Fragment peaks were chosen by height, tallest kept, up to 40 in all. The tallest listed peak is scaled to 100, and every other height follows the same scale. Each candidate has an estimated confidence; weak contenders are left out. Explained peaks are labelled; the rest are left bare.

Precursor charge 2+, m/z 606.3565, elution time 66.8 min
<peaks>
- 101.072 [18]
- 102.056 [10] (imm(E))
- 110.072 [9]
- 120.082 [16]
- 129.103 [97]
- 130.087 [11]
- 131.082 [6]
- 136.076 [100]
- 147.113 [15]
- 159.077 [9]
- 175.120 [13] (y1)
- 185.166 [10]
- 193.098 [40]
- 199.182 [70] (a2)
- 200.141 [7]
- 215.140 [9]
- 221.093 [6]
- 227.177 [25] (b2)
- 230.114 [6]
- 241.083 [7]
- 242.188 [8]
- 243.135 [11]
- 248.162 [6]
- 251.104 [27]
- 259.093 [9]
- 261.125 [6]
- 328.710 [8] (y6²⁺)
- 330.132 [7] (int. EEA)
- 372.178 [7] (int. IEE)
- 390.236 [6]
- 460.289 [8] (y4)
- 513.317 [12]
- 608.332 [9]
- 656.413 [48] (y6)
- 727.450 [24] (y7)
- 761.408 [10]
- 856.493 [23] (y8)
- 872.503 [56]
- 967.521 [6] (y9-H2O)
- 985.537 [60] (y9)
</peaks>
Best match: IIEEAPVTIAR
Estimated confidence: high
Other possibilities: none close
Mods: none
Theoretical neutral mass: 1210.6921 Da
Share of listed intensity explained: 37%
Bonds covered: 6 of 10
Protein match: Acetyl-CoA carboxylase (ACC1, A0A1D8PRR7)
Taxon: Candida albicans
Residues whose order the peaks leave open: P6-V7, T8-A10

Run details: The sample was prepared from Candida albicans. Experimental condition: material: isolated mitochondria; extract: FASP trypsin digest. Cleavage enzyme: trypsin. These are HCD spectra acquired on LTQ Orbitrap Elite.